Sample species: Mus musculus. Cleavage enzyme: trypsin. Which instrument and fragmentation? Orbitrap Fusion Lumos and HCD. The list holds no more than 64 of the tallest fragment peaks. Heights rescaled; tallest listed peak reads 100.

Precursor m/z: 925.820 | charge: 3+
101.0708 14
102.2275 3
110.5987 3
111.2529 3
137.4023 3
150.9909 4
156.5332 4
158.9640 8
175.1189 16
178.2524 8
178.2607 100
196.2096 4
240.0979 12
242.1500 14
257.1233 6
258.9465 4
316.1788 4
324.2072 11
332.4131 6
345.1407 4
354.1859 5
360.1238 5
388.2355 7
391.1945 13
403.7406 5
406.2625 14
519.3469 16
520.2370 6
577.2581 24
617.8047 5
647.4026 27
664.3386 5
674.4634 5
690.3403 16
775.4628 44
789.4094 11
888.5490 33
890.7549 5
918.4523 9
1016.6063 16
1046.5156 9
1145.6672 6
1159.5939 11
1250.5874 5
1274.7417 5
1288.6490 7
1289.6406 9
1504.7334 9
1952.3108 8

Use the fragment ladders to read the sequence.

Given a precursor m/z of 925.820 and a charge of 3+, the neutral mass equals 2774.438 Da.

Reading from the C-terminal end, the y series starts at water plus a proton (19.018):
y1 175.1189: +156.1011 = R
y3 391.1945: +216.0756 = a gap that fits D + T, or E + S (order open)
y4 520.2370: +129.0425 = E
y5 577.2581: +57.0211 = G
y6 690.3403: +113.0822 = L/I
y7 789.4094: +99.0691 = V
y8 918.4523: +129.0429 = E
y9 1046.5156: +128.0633 = Q
y10 1159.5939: +113.0783 = L/I
y11 1288.6490: +129.0551 = E
Spacing between the final y ion and MH+: 1486.80 = a gap of unknown composition

b series, N-terminal end first, starting from the mass of a proton (1.007):
b1 406.2625: +405.2552 = T with the terminal +304.21
b2 519.3469: +113.0844 = L/I
b3 647.4026: +128.0557 = Q
b4 775.4628: +128.0602 = Q
b5 888.5490: +113.0862 = L/I
b6 1016.6063: +128.0573 = Q

Joining the ladders at b 1016.6063 and y 1288.6490: 471.20 = a gap of unknown composition

Sequence with mass gaps: (+304.21)-TLQQLQ[471.20 Da]ELQEVLGE[216.0756 Da]R. I and L are not distinguished.

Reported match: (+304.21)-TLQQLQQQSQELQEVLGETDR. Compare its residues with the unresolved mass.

471.20 Da is QQSQ, whose residues add up to 471.208.
216.0756 Da is TD, whose residues add up to 216.075.
Whole peptide: calculated 2774.437 Da, measured 2774.438.

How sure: confident, 99%
Fragment annotation: Q immonium (101.07), y1 (175.12), int(LQ) (242.15), int(QQ) (257.12), int(SQE) (345.14), y3 (391.19), b1 (406.26), b2 (519.35), y4 (520.24), y5 (577.26), b3 (647.40), y6 (690.34), b4 (775.46), y7 (789.41), b5 (888.55), y8 (918.45), b6 (1016.61), y9 (1046.52), y10 (1159.59), y11 (1288.65)